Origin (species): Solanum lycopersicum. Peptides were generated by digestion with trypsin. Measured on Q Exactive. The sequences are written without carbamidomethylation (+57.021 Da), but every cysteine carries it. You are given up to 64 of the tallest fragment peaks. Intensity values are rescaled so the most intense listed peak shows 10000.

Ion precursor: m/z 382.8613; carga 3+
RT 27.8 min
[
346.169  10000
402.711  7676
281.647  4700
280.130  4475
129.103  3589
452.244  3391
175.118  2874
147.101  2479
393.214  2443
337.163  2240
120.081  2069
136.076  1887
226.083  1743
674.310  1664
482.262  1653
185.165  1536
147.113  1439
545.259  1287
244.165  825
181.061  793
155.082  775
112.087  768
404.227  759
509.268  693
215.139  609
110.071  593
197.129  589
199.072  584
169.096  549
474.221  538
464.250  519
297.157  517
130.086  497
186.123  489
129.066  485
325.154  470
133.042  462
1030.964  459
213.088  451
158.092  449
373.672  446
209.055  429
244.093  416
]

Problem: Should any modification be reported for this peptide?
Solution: No, nothing to report.

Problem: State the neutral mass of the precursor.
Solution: Computed: 1145.562 Da. Method: (m/z − 1.00728) × 3.

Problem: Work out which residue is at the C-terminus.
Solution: Arginine [R].

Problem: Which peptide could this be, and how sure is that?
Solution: ENVIEACRR (0.99)

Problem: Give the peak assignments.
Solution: 112.087 = immonium R-NH3, 133.042 = immonium C(cam), 158.092 = y1-NH3, 175.118 = y1, 226.083 = b2-H2O, 244.093 = b2, 281.647 = y4^2, 325.154 = b3-H2O, 337.163 = y5-H2O^2, 346.169 = y5^2, 402.711 = y6^2, 452.244 = y7^2, 474.221 = y3-NH3, 509.268 = y8^2, 545.259 = y4-NH3, 674.310 = y5-NH3

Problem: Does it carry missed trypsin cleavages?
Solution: 1, C-terminal to R8.

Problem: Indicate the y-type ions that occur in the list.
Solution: y1, y4, y5, y6, y7 and y8.